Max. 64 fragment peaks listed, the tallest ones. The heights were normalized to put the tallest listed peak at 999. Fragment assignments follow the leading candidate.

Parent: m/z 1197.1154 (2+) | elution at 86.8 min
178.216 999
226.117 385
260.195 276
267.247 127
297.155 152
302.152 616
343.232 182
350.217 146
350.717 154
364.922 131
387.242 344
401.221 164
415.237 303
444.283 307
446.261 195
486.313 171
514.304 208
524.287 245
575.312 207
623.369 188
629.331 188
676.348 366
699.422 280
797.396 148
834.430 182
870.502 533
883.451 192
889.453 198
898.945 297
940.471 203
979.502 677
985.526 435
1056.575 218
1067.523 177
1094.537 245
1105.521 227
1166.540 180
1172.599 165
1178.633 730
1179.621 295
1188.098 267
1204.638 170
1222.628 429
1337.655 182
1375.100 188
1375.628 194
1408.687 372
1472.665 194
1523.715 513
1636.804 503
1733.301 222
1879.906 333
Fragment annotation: y2 +LK (260.20), y4 +GE (446.26), y5 +E (575.31), y6 +T (676.35), y9 +GFV (979.50), y10 +D (1094.54), y11 +K (1222.63), y12 +D (1337.66), y13 +A (1408.69), y14 +D (1523.72), y15 +I (1636.80), y17 +DK (1879.91), y17^2+ (940.47), b3 +LGM (302.15), b4 +I (415.24), b5 +V (514.30), b6 +D (629.33), b8 +KI (870.50), b9 +D (985.53), b10 +A (1056.58), b20^2+ (1067.52), y11-H2O (1204.64), a4 (387.24), a5 (486.31), prec-H2O^2+ (1188.10), internal GMIV (401.22)
Hits:
  LGMIVDKIDADKDGFVTEGELK - 99%
Modified residues: none | Formula: C105H173N25O36S | Calculated monoisotopic mass: 2392.2196 Da | Cleavages seen: 15 of 21 | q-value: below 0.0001 | Order not fixed by the main ion series: L1-M3, G14-V16, G19-E20, L21-K22

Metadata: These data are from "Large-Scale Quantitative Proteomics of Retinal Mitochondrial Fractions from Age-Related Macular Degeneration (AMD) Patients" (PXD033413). organism=Homo sapiens. Recorded for this sample: material: retinal pigment epithelium, organelle-enriched fraction; clinical group: early AMD (Minnesota Grading System stage 2). Proteins were proteolysed with trypsin. Instrument of acquisition: Orbitrap Fusion Lumos.